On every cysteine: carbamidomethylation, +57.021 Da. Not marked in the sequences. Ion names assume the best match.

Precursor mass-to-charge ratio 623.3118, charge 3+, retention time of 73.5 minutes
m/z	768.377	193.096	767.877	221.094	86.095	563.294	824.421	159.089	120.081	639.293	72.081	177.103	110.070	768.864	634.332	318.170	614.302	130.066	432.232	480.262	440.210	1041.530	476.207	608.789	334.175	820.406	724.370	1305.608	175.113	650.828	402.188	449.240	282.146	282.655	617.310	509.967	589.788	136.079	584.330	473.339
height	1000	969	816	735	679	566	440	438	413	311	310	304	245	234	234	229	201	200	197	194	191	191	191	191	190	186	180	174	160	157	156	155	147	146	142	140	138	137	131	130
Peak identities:
  86.095 immonium L/I
  110.070 immonium H
  120.081 immonium F
  159.089 immonium W
  193.096 a2
  221.094 b2
  282.146 y4++
  334.175 b3
  402.188 y6-NH3++
  563.294 y4
  608.789 b10-H2O++
  617.310 precursor-H2O+++
  634.332 y5
  650.828 y10++
  724.370 y11++
  767.877 y12++
  768.377 y12++ M+1
  820.406 y6
  824.421 y13++
  1305.608 b11
Sequences that fit:
#1 GYLSFEHITWAPYQR - 99%
Formula: C89H122N22O23 | Intensity explained: 67% | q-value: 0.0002 | Protein: Putative Xaa-Pro aminopeptidase P (L484_009039, W9RAY7) | Residues: 598-612 | Neutral mass: 1866.914 Da | Residues the ladder does not order: G1-Y2, E6-T9, P12-R15

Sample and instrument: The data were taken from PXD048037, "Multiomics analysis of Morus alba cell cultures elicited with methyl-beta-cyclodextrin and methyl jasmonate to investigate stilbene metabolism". In terms of species, the sample is from Morus alba. Sample conditions: material: suspension culture cells; extract: total protein, phenol extraction, tryptic digest; time: 72 h. The protease used was trypsin. Spectra from 6550 iFunnel Q-TOF LC/MS, fragmentation method CID.